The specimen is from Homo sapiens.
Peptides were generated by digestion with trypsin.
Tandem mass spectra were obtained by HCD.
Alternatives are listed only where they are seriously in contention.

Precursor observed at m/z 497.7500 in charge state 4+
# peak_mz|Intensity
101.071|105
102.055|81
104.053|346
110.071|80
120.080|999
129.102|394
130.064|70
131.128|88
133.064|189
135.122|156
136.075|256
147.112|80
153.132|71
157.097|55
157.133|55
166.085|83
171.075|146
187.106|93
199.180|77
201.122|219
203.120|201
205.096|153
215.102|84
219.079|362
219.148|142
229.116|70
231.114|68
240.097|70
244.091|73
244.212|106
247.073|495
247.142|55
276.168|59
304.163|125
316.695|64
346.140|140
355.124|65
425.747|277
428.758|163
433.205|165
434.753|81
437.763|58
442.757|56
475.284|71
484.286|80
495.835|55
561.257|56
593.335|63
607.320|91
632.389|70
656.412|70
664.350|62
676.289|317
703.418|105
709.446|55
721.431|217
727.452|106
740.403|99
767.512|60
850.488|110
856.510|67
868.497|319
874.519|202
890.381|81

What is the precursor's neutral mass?
M = (m/z − 1.00728) × 4 = 1986.971 Da.

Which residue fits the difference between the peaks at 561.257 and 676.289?
For a gap of 115.032, the match is aspartate (D), with residue mass 115.027.

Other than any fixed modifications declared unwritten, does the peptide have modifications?
No, none.

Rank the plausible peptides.
FGVEQDVDMVFASFIRK [very strong]

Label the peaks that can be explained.
147.11 -> y1; 721.43 -> y6; 868.50 -> y7; 434.75 -> y7++; 484.29 -> y8++; 607.32 -> y10++; 205.10 -> b2; 304.16 -> b3; 433.21 -> b4; 561.26 -> b5; 676.29 -> b6; 890.38 -> b8; 129.10 -> y1-H2O; 632.39 -> y5-H2O; 316.70 -> y5-H2O++; 703.42 -> y6-H2O; 850.49 -> y7-H2O; 425.75 -> y7-H2O++; 475.28 -> y8-H2O++; 276.17 -> a3; 157.10 -> int. GV; 187.11 -> int. DV-CO; 201.12 -> int. VE-CO; 203.12 -> int. MV-CO; 215.10 -> int. DV; 219.08 -> int. DM-CO; 219.15 -> int. VF-CO; 229.12 -> int. VE; 231.11 -> int. MV; 244.09 -> int. QD; 247.07 -> int. DM; 247.14 -> int. VF; 346.14 -> int. VDM; 101.07 -> imm(Q); 102.06 -> imm(E); 104.05 -> imm(M); 120.08 -> imm(F)

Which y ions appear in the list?
y1, y6, y7, y8 and y10.